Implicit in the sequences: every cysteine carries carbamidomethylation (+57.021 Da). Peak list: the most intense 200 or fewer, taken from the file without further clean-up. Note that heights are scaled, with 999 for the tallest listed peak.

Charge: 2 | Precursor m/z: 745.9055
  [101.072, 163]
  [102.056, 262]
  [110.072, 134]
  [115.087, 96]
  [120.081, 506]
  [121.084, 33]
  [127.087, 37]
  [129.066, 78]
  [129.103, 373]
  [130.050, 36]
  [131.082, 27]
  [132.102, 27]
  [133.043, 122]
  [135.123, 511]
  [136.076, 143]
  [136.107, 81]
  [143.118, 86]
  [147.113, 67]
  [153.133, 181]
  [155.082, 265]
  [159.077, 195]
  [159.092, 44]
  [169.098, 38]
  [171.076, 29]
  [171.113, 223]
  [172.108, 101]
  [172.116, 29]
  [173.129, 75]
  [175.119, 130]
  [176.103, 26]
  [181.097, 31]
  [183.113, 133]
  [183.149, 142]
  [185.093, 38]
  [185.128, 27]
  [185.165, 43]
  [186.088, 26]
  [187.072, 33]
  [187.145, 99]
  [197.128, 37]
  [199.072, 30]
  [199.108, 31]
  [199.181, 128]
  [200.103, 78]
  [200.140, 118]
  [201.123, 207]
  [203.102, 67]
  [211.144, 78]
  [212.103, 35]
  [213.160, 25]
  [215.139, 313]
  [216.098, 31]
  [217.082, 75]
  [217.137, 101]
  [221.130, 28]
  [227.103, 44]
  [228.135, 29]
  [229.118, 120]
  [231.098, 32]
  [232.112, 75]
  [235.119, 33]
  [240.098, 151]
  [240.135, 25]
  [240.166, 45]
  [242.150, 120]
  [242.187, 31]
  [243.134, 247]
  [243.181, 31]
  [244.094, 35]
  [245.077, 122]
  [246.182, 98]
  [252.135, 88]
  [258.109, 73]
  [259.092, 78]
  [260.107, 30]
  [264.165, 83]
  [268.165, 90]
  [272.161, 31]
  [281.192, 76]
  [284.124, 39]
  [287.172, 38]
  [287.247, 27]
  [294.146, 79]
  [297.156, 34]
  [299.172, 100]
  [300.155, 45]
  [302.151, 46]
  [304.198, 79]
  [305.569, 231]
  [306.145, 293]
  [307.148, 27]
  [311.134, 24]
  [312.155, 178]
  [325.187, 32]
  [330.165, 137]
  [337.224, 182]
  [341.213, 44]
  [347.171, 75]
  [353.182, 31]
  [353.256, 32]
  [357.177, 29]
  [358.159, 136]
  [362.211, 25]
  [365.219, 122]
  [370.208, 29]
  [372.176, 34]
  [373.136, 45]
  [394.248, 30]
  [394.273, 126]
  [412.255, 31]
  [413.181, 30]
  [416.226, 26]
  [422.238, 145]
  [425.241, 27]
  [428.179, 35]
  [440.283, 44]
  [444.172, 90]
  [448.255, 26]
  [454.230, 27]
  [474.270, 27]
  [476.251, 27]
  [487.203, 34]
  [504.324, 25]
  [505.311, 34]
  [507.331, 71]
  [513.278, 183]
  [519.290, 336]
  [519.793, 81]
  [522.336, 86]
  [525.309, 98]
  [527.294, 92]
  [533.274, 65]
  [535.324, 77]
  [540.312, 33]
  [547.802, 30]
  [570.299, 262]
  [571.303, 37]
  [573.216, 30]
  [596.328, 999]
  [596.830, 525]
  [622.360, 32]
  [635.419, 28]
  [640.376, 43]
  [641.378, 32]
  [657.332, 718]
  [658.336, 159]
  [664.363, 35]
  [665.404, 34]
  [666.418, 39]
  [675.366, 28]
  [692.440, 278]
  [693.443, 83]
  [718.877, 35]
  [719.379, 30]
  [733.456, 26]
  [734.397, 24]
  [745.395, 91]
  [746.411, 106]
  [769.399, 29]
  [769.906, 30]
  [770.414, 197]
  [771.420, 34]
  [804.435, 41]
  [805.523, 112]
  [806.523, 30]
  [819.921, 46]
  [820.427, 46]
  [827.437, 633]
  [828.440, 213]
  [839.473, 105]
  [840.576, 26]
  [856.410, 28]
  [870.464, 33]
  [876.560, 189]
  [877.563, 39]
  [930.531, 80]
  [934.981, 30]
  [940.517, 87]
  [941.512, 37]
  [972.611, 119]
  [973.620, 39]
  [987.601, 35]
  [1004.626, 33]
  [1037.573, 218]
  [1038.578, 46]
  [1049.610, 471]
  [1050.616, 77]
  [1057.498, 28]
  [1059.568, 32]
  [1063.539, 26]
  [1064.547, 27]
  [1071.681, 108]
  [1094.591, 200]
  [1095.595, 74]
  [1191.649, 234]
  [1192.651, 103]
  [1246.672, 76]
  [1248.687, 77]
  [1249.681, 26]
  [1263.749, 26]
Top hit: IEDEQAIGIQLQK[Label:13C(6)] (90%)
Calculated mass: 1489.8084 Da | Precursor error: -8.0 ppm | Share of listed intensity explained: 17% | Protein's organism: Mus musculus | Order not shown by the fragments: I1-E2
Peaks accounted for: 153.133 = y1, 281.192 = y2, 394.273 = y3, 522.336 = y4, 635.419 = y5, 692.440 = y6, 805.523 = y7, 876.560 = y8, 1004.626 = y9, 1248.687 = y11, 243.134 = b2, 358.159 = b3, 487.203 = b4, 856.410 = b8, 135.123 = y1-H2O, 136.107 = y1-NH3, 264.165 = y2-NH3, 504.324 = y4-H2O, 505.311 = y4-NH3, 987.601 = y9-NH3, 215.139 = a2, 330.165 = a3, 101.072 = Imm-Q, 102.056 = Imm-E, 693.443 = y6 M+1, 806.523 = y7 M+1, 877.563 = y8 M+1, 1249.681 = y11 M+1

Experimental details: The analysed material came from Mus musculus. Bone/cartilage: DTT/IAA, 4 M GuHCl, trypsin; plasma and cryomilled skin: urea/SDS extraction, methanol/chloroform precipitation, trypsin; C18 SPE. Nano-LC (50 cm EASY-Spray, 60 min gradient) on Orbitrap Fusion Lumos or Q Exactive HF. Sample conditions: treatment: pulsed SILAC heavy lysine diet. For digestion, trypsin was used. Acquired with HCD fragmentation.